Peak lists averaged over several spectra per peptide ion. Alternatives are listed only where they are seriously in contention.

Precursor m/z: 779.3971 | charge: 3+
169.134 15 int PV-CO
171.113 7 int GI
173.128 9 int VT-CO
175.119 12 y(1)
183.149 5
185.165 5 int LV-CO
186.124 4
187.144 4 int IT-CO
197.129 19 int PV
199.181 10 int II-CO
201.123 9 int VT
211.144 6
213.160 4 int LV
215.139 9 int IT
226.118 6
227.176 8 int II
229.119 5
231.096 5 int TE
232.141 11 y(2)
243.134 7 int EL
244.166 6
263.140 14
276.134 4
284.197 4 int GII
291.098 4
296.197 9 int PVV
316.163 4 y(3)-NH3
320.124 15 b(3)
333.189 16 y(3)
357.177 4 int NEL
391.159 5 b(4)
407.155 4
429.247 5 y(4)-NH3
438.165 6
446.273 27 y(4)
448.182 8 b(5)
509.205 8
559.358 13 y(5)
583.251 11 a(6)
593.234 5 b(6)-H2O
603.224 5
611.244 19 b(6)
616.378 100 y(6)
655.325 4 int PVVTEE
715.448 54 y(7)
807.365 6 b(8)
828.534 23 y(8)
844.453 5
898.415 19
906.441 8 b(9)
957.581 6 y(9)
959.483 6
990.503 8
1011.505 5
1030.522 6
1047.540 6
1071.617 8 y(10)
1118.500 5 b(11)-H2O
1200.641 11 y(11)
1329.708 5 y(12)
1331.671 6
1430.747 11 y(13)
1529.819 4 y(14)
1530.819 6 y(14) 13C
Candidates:
1. NGF[+0.9840]AGYPVVTEENELVGIITGR (0.99)
Modified residues: deamidation on F3
Calculated mass: 2335.1696 Da
Explained intensity: 79%
From protein: Inosine-5'-monophosphate dehydrogenase (guaB, P0ADG7)
Location: 116-137
Order not fixed by the main ion series: N1-F3, P7-V8

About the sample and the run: Sample organism: Escherichia coli. Fragmentation by HCD.